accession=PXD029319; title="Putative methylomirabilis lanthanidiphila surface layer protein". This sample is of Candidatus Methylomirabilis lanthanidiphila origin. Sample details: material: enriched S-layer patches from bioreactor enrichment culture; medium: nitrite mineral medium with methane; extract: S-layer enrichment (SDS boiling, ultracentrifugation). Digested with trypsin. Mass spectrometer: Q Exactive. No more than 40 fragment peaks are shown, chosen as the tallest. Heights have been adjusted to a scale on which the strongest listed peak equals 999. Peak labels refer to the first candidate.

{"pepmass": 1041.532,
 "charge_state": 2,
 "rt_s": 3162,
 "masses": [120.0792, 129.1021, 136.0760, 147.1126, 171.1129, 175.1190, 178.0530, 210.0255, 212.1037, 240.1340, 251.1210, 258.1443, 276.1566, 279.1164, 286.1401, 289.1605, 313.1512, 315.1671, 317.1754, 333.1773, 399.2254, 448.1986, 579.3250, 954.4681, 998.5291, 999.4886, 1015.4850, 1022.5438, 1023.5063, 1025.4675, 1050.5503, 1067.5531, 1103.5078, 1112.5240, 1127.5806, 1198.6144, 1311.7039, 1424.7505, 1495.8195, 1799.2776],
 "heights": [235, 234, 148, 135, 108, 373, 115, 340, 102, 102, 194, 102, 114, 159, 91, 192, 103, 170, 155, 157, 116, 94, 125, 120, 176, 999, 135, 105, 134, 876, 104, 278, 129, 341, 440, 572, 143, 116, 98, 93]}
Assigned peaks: y2 +TK[Formyl] = 276.1566, y3 +G = 333.1773, b12 = 1067.5531, y2-H2O = 258.1443, y3-H2O = 315.1671
Top candidate: LPNTLSGGGGNVPAADNTLGTK[Formyl]
P(correct): 0.40
Neutral mass: 2081.049 Da